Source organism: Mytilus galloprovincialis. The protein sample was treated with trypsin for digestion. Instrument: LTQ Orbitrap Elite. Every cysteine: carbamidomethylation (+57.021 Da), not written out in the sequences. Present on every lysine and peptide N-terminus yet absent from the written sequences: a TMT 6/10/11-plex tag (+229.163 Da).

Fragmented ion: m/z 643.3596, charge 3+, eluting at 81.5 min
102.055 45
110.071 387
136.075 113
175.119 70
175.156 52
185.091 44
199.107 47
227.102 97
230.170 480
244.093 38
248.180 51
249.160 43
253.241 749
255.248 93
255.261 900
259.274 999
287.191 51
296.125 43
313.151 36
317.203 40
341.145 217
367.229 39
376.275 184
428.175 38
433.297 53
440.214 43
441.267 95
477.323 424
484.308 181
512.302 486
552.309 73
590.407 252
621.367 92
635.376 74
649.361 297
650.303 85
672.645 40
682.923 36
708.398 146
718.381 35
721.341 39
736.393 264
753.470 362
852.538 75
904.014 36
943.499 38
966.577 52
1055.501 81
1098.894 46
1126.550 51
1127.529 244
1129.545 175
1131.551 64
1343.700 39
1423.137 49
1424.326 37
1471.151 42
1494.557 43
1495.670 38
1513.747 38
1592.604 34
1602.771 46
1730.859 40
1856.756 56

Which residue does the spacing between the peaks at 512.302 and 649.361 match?
Measured gap 137.059 versus residue mass 137.059: a match to histidine (H).

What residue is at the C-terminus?
Lysine, symbol K.

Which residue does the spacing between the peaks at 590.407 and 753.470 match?
Spacing 163.063 -> tyrosine (Y), residue mass 163.063.

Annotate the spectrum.
376.275 [y1] | 477.323 [y2] | 590.407 [y3] | 753.470 [y4] | 852.538 [y5] | 966.577 [y6] | 287.191 [b1] | 441.267 [b3] | 512.302 [b4] | 649.361 [b5] | 736.393 [b6] | 718.381 [b6-H2O] | 484.308 [a4] | 621.367 [a5] | 708.398 [a6] | 341.145 [int. PEN] | 428.175 [int. SPEN] | 440.214 [int. PENV] | 102.055 [immonium E] | 110.071 [immonium H] | 136.075 [immonium Y] | 230.170 [tag ion]

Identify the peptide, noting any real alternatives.
1. GPGAHSPENVYITK: 99%

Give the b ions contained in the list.
b1, b3, b4, b5 and b6.

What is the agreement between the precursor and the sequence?
The error is 0.0 ppm, given a calculated m/z of 643.3596.

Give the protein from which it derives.
Outer dense fiber protein 3 (MGAL_10B080979, A0A8B6DJ12), residues 214 to 227.